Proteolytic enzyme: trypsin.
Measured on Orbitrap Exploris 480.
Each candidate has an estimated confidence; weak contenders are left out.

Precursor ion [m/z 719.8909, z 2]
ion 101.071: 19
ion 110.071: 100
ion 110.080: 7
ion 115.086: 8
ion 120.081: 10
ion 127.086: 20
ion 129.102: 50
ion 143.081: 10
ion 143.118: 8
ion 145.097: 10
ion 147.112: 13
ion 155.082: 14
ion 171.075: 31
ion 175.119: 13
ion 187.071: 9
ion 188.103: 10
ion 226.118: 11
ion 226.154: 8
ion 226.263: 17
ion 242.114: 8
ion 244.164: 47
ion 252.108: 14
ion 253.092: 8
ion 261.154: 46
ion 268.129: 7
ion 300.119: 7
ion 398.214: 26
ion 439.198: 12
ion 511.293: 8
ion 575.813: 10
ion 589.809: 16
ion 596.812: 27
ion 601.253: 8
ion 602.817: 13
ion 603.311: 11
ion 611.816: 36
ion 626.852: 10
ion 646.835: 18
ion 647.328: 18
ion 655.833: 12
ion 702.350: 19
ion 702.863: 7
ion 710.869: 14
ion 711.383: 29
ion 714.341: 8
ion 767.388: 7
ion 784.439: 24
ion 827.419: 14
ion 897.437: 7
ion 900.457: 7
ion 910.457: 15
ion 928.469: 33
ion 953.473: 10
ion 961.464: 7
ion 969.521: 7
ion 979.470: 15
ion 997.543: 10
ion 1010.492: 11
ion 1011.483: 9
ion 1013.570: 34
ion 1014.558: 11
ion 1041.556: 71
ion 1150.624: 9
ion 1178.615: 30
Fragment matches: 110.071 = imm(H), 129.102 = y1-H2O, 147.112 = y1, 187.071 = b2, 252.108 = int. HN, 261.154 = y2, 398.214 = y3, 511.293 = y4, 589.809 = b10²⁺, 601.253 = b5, 626.852 = y10²⁺, 646.835 = b11²⁺, 710.869 = parent-H2O²⁺, 714.341 = b6, 827.419 = b7, 910.457 = b8-H2O, 928.469 = b8, 1041.556 = b9, 1150.624 = a10, 1178.615 = b10
Peptide candidates:
  ADREEILTLHNK [fairly high]
Elemental formula: C61H103N19O21
Theoretical neutral mass: 1437.7576 Da
Mass error: +6.7 ppm
Observed mass: 1437.767 Da
Order not shown by the fragments: A1-D2, R3-E5